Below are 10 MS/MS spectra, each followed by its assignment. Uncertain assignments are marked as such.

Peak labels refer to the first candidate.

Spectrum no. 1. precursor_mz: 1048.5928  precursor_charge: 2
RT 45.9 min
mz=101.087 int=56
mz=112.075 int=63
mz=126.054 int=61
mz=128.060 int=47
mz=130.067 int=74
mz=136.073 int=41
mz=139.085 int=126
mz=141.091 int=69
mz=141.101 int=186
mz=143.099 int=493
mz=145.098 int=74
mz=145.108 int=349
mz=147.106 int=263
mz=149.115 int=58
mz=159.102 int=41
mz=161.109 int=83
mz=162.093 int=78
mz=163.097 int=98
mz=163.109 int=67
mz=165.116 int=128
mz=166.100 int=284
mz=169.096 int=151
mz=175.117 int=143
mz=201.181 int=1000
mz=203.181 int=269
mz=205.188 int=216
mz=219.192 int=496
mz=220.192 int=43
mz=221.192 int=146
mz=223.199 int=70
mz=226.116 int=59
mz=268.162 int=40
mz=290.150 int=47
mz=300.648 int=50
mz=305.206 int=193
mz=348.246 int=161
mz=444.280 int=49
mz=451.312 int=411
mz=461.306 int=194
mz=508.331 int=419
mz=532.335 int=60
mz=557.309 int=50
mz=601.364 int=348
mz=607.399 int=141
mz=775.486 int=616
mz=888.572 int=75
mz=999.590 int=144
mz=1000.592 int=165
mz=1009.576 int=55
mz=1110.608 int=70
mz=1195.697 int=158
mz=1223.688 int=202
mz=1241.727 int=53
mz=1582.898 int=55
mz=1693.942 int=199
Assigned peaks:
| m/z | ion |
|---|---|
| 268.162 | PAV internal |
| 305.206 | cleaved tag |
| 451.312 | y1 |
| 461.306 | b1 |
| 508.331 | y2 |
| 601.364 | b3-H3PO4 |
| 607.399 | y3 |
| 775.486 | y5 |
| 888.572 | y6 |
| 999.590 | prec-H3PO4^2 |
| 1110.608 | b9-H3PO4 |
| 1223.688 | b10-H3PO4 |
Suggested sequence: [iTRAQ8plex]-RAS[Phospho]GGPNALLPAVGK[iTRAQ8plex]
Chance of being right: 0.99
Cleavages seen: 6 of 14 | Order not shown by the fragments: A2-L9, P11-A12

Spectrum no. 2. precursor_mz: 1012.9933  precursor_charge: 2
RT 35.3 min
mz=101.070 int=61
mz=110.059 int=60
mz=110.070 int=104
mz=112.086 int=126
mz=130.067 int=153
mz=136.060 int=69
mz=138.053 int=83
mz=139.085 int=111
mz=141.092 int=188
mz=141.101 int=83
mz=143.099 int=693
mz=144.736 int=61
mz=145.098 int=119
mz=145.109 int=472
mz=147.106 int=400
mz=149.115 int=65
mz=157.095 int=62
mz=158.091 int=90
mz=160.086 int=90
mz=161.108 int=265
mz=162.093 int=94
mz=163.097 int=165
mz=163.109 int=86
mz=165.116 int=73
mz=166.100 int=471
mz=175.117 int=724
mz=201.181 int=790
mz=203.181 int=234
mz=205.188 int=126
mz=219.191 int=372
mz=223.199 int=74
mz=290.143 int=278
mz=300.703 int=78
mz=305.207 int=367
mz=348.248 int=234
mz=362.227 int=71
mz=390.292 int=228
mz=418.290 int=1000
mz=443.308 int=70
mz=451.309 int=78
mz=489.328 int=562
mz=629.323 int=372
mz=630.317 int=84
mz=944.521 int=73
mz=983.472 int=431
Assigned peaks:
| m/z | ion |
|---|---|
| 101.070 | imm. Q |
| 112.086 | imm. R-NH3 |
| 158.091 | y1-NH3 |
| 175.117 | y1 |
| 290.143 | y2 |
| 305.207 | cleaved tag |
| 390.292 | a1 |
| 418.290 | b1 |
| 489.328 | b2 |
| 629.323 | y5 |
| 944.521 | b7-H3PO4 |
| 983.472 | y8 |
Suggested sequence: [iTRAQ8plex]-IAPTSST[Phospho]PQEPIEDR
Chance of being right: 0.30
Competing matches: [iTRAQ8plex]-IAPTS[Phospho]STPQEPIEDR 0.20; [iTRAQ8plex]-IAPTSS[Phospho]TPQEPIEDR 0.20; [iTRAQ8plex]-IAPT[Phospho]SSTPQEPIEDR 0.20
Too few site-determining ions to place the modification firmly.

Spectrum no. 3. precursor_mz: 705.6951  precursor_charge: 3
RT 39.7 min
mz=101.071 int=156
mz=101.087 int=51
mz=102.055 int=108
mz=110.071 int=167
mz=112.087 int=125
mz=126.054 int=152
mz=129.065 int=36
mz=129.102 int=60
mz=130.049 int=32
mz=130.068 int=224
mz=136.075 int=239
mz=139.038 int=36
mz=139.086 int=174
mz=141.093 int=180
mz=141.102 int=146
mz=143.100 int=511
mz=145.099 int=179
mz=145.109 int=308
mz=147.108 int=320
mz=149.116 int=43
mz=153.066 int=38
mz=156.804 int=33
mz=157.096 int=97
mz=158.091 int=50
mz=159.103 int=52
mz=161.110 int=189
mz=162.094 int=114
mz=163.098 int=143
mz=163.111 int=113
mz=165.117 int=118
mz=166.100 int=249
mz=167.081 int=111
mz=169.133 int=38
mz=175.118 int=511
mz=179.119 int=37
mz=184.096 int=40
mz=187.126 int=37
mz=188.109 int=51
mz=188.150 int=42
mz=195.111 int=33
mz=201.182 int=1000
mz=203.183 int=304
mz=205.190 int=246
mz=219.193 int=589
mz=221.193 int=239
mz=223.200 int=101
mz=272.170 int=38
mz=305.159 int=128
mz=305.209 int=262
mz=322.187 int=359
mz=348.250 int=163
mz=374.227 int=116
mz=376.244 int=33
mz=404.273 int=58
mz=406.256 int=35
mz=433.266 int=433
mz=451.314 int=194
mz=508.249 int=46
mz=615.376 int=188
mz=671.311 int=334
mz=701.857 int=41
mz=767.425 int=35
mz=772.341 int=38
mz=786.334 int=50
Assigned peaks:
| m/z | ion |
|---|---|
| 101.071 | imm. Q |
| 102.055 | imm. E |
| 112.087 | imm. R-NH3 |
| 136.075 | imm. Y |
| 158.091 | y1-NH3 |
| 175.118 | y1 |
| 305.159 | y2-NH3 |
| 305.209 | cleaved tag |
| 322.187 | y2 |
| 433.266 | b1 |
| 508.249 | y4 |
| 615.376 | b3-H3PO4 |
| 671.311 | y5 |
| 701.857 | y9^2 |
| 786.334 | y6 |
Suggested sequence: [iTRAQ8plex]-QLS[Phospho]PSK[iTRAQ8plex]DYGEFR
Chance of being right: 0.98
Cleavages seen: 7 of 11 | Order not shown by the fragments: L2-S3, P4-K6, G9-E10

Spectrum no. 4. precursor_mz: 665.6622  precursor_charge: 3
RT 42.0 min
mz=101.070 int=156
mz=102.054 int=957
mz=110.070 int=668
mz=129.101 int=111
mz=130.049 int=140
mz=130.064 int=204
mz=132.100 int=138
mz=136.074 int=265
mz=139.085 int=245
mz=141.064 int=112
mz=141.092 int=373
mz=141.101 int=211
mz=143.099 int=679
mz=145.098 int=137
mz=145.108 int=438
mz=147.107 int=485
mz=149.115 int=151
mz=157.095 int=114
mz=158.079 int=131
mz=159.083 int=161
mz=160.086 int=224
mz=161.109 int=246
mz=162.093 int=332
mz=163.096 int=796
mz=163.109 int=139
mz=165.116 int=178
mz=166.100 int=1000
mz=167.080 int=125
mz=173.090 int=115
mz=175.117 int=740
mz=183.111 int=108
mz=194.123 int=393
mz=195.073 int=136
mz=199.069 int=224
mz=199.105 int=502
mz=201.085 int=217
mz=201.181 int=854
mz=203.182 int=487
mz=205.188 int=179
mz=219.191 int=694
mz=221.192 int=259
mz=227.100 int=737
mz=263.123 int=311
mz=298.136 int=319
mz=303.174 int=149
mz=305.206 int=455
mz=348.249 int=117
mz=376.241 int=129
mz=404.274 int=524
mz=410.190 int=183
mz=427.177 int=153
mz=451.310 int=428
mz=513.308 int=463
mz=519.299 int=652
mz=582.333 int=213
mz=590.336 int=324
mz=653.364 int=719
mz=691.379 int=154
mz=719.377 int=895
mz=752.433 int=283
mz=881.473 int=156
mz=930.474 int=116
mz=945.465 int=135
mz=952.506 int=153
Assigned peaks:
| m/z | ion |
|---|---|
| 101.070 | imm. Q |
| 102.054 | imm. E |
| 175.117 | y1 |
| 298.136 | AEP internal |
| 303.174 | y2 |
| 305.206 | cleaved tag |
| 404.274 | b1 |
| 427.177 | AEPE internal |
| 513.308 | y4 |
| 519.299 | b2 |
| 582.333 | y5-H3PO4 |
| 590.336 | b3 |
| 653.364 | y6-H3PO4 |
| 691.379 | a4 |
| 719.377 | b4 |
| 752.433 | y7-H3PO4 |
| 881.473 | y8-H3PO4 |
| 945.465 | b6 |
| 952.506 | y9-H3PO4 |
Suggested sequence: [iTRAQ8plex]-VDAEPEAEVAS[Phospho]PLQR
Chance of being right: 0.99
Cleavages seen: 8 of 14 | Order not shown by the fragments: P5-E6, A7-S11, P12-L13

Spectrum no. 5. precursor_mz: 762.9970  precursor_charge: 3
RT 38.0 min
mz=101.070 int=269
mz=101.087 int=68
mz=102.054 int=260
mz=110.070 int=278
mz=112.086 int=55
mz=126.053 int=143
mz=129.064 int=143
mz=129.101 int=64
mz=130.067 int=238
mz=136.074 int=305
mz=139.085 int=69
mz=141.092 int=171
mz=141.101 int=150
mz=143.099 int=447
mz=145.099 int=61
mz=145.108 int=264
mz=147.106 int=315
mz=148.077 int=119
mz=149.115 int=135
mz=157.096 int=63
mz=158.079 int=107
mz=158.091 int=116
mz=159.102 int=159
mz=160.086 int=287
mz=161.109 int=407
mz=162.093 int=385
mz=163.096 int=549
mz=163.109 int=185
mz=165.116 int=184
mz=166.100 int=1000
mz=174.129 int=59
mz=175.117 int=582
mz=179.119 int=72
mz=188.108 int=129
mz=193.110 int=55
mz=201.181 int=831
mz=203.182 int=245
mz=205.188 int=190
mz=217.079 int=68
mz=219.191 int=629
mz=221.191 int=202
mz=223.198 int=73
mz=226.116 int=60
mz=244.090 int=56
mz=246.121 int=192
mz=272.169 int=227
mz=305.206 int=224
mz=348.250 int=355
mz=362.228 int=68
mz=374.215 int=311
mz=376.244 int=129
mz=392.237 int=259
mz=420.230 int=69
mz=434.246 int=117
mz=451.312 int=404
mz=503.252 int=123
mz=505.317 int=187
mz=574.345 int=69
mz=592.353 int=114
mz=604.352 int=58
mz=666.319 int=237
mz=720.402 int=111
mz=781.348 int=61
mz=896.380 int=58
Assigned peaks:
| m/z | ion |
|---|---|
| 101.070 | imm. Q |
| 102.054 | imm. E |
| 112.086 | imm. R-NH3 |
| 136.074 | imm. Y |
| 158.091 | y1-NH3 |
| 175.117 | y1 |
| 374.215 | y3 |
| 392.237 | b1 |
| 503.252 | y4 |
| 505.317 | b2 |
| 574.345 | b3-H2O |
| 592.353 | b3 |
| 666.319 | y5 |
| 720.402 | b4 |
| 781.348 | y6 |
Suggested sequence: [iTRAQ8plex]-SLSQGS[Phospho]FGDENDYEAQR
Chance of being right: 0.85
Cleavages seen: 9 of 16 | Order not shown by the fragments: G5-N11, A15-Q16

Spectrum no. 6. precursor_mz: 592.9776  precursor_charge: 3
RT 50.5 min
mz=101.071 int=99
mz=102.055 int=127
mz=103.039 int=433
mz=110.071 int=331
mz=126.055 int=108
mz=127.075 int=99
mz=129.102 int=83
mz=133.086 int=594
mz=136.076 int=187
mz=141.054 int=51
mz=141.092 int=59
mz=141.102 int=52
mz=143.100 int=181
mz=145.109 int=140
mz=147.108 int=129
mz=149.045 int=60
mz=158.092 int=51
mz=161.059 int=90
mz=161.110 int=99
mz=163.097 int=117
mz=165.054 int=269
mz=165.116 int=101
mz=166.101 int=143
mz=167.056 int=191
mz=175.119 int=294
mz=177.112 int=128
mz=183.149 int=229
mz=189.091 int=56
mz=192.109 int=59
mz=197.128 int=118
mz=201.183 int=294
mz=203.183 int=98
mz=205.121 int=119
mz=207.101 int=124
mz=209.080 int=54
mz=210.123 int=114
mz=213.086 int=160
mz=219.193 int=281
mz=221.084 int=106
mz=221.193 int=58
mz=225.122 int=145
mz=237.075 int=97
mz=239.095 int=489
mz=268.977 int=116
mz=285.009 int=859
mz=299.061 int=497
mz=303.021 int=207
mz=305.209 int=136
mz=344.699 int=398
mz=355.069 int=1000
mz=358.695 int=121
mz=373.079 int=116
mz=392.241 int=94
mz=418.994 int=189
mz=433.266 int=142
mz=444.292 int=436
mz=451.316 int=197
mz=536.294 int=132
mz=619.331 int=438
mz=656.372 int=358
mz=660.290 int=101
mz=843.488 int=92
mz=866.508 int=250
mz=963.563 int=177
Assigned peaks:
| m/z | ion |
|---|---|
| 158.092 | y1-NH3 |
| 175.119 | y1 |
| 392.241 | b1 |
| 444.292 | y4 |
| 536.294 | b3 |
| 619.331 | b4-H3PO4 |
| 656.372 | y6 |
| 866.508 | y8 |
| 963.563 | y9 |
Suggested sequence: [iTRAQ8plex]-SSGT[Phospho]PPPIPDVGLR
Chance of being right: 0.98
Cleavages seen: 7 of 13 | Order not shown by the fragments: S2-G3, T4-P5, P7-I8, P9-D10, V11-L13

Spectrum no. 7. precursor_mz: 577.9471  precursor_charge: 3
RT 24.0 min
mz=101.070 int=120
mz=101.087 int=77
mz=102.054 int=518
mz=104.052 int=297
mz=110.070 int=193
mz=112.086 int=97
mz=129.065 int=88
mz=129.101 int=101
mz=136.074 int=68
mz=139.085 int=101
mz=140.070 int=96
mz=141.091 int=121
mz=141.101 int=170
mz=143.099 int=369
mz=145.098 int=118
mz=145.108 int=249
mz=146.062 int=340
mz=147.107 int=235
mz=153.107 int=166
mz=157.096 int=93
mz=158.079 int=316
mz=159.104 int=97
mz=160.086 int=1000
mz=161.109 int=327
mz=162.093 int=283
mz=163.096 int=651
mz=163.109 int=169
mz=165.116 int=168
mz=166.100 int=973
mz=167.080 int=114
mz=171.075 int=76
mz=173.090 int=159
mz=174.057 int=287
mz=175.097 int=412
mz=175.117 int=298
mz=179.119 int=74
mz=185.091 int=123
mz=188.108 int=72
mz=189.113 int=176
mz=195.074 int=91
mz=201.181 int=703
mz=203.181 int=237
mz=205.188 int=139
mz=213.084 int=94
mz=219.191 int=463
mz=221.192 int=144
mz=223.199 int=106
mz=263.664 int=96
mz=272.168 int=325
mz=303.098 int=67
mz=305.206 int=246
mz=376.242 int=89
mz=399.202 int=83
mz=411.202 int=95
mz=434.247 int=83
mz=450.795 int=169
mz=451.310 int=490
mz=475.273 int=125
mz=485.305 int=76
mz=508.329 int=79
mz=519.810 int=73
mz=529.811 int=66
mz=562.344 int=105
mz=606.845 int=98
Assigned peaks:
| m/z | ion |
|---|---|
| 102.054 | imm. E |
| 104.052 | imm. M |
| 112.086 | imm. R-NH3 |
| 146.062 | a1 |
| 174.057 | b1 |
| 175.117 | y1 |
| 272.168 | y2 |
| 303.098 | b2 |
| 450.795 | y5^2 |
| 485.305 | y6-H3PO4^2 |
Suggested sequence: [Acetyl]-METSSSS[Phospho]PVK[iTRAQ8plex]PR
Chance of being right: 0.75

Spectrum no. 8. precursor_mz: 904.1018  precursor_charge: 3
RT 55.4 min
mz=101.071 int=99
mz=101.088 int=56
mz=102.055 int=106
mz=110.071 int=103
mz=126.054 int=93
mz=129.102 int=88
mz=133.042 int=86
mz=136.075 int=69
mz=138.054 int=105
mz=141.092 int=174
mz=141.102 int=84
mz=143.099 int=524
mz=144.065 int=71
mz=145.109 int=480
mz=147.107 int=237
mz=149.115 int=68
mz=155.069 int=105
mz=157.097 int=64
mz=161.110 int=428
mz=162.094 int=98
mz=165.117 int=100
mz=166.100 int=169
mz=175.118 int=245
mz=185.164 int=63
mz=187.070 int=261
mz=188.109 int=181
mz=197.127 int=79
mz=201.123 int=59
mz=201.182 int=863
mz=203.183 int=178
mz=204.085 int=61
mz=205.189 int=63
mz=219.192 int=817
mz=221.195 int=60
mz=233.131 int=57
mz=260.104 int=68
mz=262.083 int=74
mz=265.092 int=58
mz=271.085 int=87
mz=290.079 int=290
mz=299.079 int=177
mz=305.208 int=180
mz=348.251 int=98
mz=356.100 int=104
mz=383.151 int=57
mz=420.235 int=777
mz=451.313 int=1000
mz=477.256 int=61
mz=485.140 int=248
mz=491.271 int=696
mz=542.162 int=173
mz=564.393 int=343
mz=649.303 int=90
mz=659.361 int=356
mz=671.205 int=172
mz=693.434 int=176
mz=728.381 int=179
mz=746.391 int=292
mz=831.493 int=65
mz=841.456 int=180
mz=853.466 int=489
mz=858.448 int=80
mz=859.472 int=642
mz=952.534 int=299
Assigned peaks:
| m/z | ion |
|---|---|
| 102.055 | imm. E |
| 133.042 | imm. C(cam) |
| 305.208 | cleaved tag |
| 420.235 | b1 |
| 451.313 | y1 |
| 491.271 | b2 |
| 564.393 | y2 |
| 659.361 | b4 |
| 693.434 | y3 |
| 728.381 | b5-H2O |
| 746.391 | b5 |
| 841.456 | b6-H2O |
| 853.466 | y4 |
| 859.472 | b6 |
| 952.534 | y5 |
Suggested sequence: [iTRAQ8plex]-DAPASLSS[Phospho]C[Carbamidomethyl]GEGELVC[Carbamidomethyl]EIK[iTRAQ8plex]
Chance of being right: 0.60
Competing matches: [iTRAQ8plex]-DAPASLS[Phospho]SC[Carbamidomethyl]GEGELVC[Carbamidomethyl]EIK[iTRAQ8plex] 0.40
Too few site-determining ions to place the modification firmly.

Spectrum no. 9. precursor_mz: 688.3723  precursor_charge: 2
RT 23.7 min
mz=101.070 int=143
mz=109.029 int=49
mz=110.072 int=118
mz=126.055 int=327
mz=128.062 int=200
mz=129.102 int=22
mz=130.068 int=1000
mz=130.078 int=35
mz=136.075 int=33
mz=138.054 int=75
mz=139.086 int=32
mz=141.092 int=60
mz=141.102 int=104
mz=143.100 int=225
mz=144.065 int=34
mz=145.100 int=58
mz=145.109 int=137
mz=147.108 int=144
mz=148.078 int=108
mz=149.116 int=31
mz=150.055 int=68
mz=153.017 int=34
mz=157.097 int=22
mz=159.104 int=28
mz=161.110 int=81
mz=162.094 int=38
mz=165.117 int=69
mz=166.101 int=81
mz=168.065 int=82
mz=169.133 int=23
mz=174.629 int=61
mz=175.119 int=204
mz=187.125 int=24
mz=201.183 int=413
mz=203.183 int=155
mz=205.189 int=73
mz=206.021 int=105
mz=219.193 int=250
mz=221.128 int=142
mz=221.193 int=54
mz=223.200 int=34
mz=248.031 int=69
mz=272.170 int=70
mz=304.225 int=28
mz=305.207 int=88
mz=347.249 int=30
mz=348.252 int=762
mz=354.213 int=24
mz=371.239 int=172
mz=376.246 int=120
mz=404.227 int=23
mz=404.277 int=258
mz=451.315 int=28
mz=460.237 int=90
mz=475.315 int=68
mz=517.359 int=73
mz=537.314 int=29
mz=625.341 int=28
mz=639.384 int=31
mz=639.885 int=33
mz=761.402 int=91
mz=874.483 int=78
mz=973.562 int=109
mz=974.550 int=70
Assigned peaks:
| m/z | ion |
|---|---|
| 110.072 | imm. H |
| 175.119 | y1 |
| 354.213 | y3-NH3 |
| 371.239 | y3 |
| 404.277 | b1 |
| 517.359 | b2 |
| 537.314 | y5-H3PO4 |
| 639.384 | prec-H3PO4^2 |
| 639.885 | prec-H3PO4^2 M+1 |
| 761.402 | y7-H3PO4 |
| 874.483 | y8-H3PO4 |
Suggested sequence: [iTRAQ8plex]-VIHSPS[Phospho]PVR
Chance of being right: 0.45
Competing matches: [iTRAQ8plex]-VIHS[Phospho]PSPVR 0.45
Too few site-determining ions to place the modification firmly.

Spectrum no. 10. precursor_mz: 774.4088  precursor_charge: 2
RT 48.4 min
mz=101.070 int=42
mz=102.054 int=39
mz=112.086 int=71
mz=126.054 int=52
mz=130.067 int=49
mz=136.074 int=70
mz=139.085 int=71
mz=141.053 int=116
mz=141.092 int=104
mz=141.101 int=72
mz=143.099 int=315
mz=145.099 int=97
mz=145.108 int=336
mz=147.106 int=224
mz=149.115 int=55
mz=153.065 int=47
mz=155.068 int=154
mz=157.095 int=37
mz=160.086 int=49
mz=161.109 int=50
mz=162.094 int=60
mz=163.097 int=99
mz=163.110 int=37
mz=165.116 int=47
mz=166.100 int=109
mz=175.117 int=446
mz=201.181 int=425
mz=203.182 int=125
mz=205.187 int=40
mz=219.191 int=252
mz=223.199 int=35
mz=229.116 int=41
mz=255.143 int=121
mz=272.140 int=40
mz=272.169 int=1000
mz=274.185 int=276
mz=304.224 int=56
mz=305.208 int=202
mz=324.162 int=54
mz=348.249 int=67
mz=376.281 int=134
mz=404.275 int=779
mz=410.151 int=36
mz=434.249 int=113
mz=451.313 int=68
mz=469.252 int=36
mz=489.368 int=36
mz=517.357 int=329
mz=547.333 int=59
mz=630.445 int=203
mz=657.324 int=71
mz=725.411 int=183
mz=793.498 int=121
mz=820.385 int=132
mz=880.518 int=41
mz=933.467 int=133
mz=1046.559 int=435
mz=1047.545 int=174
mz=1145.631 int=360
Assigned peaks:
| m/z | ion |
|---|---|
| 101.070 | imm. Q |
| 112.086 | imm. R-NH3 |
| 136.074 | imm. Y |
| 175.117 | y1 |
| 255.143 | y2-NH3 |
| 272.169 | y2 |
| 305.208 | cleaved tag |
| 376.281 | a1 |
| 404.275 | b1 |
| 469.252 | y4-H3PO4 |
| 489.368 | a2 |
| 517.357 | b2 |
| 630.445 | b3 |
| 657.324 | y6-H3PO4 |
| 725.411 | prec-H3PO4^2 |
| 793.498 | b4 |
| 820.385 | y7-H3PO4 |
| 880.518 | b5 |
| 933.467 | y8-H3PO4 |
| 1046.559 | y9-H3PO4 |
Suggested sequence: [iTRAQ8plex]-VLLYSTQS[Phospho]PR
Chance of being right: 0.90
Competing matches: [iTRAQ8plex]-VLLYST[Phospho]QSPR 0.05
Too few site-determining ions to place the modification firmly.
Cleavages seen: 7 of 9 | Order not shown by the fragments: T6-S8

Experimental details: Organism: Drosophila melanogaster. Male reproductive systems (testis, accessory gland, ejaculatory duct and bulb) dissected; proteins extracted, digested, iTRAQ-labelled, phosphopeptides enriched with TiO2; LC-MS/MS on Q Exactive HF. Experimental condition: material: male reproductive system (testis, accessory gland, ejaculatory duct, ejaculatory bulb); extract: TiO2 phosphopeptide enrichment; mixed conditions: Wolbachia wMel-infected and uninfected males, 3 replicates each. enzyme=trypsin. MS/MS on Q Exactive HF, fragmentation by HCD.